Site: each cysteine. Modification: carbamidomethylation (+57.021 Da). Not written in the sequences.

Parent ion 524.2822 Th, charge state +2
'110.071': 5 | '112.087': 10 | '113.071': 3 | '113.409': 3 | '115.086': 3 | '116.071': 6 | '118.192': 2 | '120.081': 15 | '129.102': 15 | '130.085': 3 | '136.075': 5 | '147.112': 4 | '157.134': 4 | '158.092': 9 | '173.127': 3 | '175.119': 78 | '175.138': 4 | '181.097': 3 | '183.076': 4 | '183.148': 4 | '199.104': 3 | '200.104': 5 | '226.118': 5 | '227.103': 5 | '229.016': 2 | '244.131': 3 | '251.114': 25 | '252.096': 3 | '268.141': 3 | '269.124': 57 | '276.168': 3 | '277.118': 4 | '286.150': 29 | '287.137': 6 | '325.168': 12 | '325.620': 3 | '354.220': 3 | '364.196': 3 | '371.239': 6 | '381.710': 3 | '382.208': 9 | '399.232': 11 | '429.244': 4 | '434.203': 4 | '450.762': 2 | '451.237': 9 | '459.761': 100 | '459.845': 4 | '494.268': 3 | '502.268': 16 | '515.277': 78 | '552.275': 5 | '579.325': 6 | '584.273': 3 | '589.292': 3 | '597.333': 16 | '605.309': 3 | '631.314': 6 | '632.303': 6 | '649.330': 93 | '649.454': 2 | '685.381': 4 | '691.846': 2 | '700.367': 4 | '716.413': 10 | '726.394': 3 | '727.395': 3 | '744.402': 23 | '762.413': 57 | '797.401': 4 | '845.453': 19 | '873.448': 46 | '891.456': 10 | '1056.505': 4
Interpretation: ERIPTFER
Reliability: 99%
Modified residues: none; Chemical formula: C46H74N14O14; Precursor error: -1.0 ppm; Intensity explained: 78%; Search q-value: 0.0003
Ions assigned:
112.09	imm(R-17)
120.08	imm(F)
158.09	y1-17
175.12	y1
268.14	b2-18
269.12	b2-17
277.12	int. FE
286.15	b2
287.14	y2-17
325.17	y5^2
364.20	b6-17^2
371.24	a3
381.71	y6^2
382.21	b3-17
399.23	b3
434.20	y3-17
459.76	y7^2
515.28	prec-18^2
552.28	y4
579.33	b5-18
597.33	b5
631.31	y5-18
632.30	y5-17
649.33	y5
716.41	a6
726.39	b6-18
744.40	b6
762.41	y6
845.45	a7
873.45	b7

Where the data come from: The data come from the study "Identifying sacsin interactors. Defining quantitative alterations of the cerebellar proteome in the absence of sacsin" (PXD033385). Species listed for the study: Homo sapiens and Mus musculus. Recorded for this sample: strain: C57BL/6; material: cerebellum; genotype: Sacs knockout; extract: whole tissue lysate (8 M urea); method: Orbitrap Exploris 480. Digestion was done with trypsin. Fragmentation | HCD.